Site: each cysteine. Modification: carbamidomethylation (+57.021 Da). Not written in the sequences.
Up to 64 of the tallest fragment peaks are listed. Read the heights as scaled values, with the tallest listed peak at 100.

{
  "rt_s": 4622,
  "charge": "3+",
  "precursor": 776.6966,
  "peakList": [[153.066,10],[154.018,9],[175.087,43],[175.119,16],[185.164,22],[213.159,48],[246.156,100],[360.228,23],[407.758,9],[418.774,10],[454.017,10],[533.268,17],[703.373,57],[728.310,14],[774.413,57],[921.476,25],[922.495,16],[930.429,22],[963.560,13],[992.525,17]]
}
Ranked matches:
1. KICALDDNVCM[+15.9949]AFAGLTADAR (confidence 90%)
Mods: oxidation on M11
Chemical formula: C96H158N28O33S3
Calculated mass: 2327.0708 Da
Error: -1.2 ppm
Explained intensity: 58%
Backbone bonds with an ion: 8 of 20
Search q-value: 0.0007
Source protein: Proteasome subunit alpha type-7 (PSMA7, O14818)
Species: Homo sapiens
Precursor neutral mass: 2327.068 Da
Residues the ladder does not order: K1-N8, V9-M11, G15-L16, T17-D19
Annotated peaks:
175.119  y1+
246.156  y2+
533.268  y5+
703.373  y7+
774.413  y8+
921.476  y9+
992.525  y10+
930.429  b8+

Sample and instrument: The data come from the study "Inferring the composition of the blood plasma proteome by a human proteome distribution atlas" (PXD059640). The sample comes from Homo sapiens. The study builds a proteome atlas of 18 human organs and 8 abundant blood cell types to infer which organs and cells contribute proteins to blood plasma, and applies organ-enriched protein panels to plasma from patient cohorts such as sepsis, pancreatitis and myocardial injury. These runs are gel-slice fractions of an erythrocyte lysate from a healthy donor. The digest was prepared with trypsin. MS2 spectra: HCD, acquired on Q Exactive.